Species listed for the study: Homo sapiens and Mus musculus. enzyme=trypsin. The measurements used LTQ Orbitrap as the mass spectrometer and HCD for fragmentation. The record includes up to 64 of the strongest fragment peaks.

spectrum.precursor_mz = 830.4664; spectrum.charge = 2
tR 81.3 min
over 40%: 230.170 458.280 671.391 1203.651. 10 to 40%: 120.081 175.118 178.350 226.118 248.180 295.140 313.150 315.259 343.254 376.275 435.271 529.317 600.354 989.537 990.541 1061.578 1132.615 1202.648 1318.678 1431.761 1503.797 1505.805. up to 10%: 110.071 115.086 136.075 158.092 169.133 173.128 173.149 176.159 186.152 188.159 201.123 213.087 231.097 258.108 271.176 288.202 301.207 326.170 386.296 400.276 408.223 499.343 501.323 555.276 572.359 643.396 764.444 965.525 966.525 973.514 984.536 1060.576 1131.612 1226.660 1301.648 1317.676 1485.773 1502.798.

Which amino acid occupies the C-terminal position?
R = arginine.

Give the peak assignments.
175.118	y1 +R
288.202	y2 +L
435.271	y3 +F
989.537	y8
1060.576	y9 +A
1131.612	y10 +A
1202.648	y11 +A
1317.676	y12 +D
343.254	b1 +(+229.16)-L
458.280	b2 +D
529.317	b3 +A
600.354	b4 +A
671.391	b5 +A
158.092	y1-NH3
271.176	y2-NH3
965.525	b8-H2O
315.259	a1
501.323	a3
572.359	a4
643.396	a5
258.108	int(DAA)
295.140	int(PQS-H2O)
313.150	int(PQS)
555.276	int(PQSLE)
120.081	Imm-F
230.170	whole tag
966.525	b8-H2O isotope

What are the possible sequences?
{"(+229.16)-LDAAAPQSLEFLR": "99%"}